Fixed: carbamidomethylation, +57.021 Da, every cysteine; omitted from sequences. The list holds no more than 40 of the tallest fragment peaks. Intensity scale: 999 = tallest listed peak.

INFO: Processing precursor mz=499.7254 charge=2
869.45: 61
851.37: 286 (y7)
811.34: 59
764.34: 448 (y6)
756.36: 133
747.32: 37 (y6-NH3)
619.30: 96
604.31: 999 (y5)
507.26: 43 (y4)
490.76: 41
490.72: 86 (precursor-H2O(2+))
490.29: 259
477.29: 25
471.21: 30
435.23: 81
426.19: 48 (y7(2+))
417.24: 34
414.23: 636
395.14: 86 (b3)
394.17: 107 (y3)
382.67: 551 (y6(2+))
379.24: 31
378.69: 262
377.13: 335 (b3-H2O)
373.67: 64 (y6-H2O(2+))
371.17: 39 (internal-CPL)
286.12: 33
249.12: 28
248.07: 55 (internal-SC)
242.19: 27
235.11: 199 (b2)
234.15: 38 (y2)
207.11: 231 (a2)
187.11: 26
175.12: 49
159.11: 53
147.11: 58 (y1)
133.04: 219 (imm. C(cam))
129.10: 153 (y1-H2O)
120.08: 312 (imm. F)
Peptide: FSCPLCSK
Match confidence: 99%
Theoretical neutral mass: 997.4361 Da
Error: +0.1 ppm
Neutral mass: 997.436 Da

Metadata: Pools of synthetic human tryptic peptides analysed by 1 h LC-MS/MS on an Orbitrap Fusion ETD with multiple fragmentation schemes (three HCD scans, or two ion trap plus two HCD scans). Recorded for this sample: run type: standard. These are HCD spectra. These are synthetic peptides, not a digest.